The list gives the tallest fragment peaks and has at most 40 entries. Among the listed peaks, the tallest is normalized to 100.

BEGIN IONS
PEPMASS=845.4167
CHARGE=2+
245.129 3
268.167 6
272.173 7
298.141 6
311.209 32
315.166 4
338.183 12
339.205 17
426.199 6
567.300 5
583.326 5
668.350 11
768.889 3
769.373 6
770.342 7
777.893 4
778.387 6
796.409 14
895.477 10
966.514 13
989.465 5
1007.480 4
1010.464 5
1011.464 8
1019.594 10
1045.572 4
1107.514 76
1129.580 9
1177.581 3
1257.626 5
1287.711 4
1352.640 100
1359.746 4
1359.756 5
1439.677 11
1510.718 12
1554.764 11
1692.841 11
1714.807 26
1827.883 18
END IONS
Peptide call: APGIPFPPPEYADYR (high, 90%)
Elemental formula: C81H112N18O22; Monoisotopic mass: 1688.8199 Da; Precursor error: -0.6 ppm; Explained intensity: 31%; Backbone bonds with an ion: 4 of 14; Order not fixed by the main ion series: A1-I4, P5-F6, P8-D13, Y14-R15
Identified fragments: internal PF 245.129; internal PGI 268.167; a4 311.209; y2 338.183; b4 339.205; b6 583.326; y8 1010.464; y9 1107.514

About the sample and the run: Sample species: Streptomyces rimosus subsp. rimosus. The sample: material: cells. Cleaved with trypsin. Instrument | Q Exactive HF. Peaks come from MaxQuant's processed lists, in which most multiply charged fragments are given as 1+.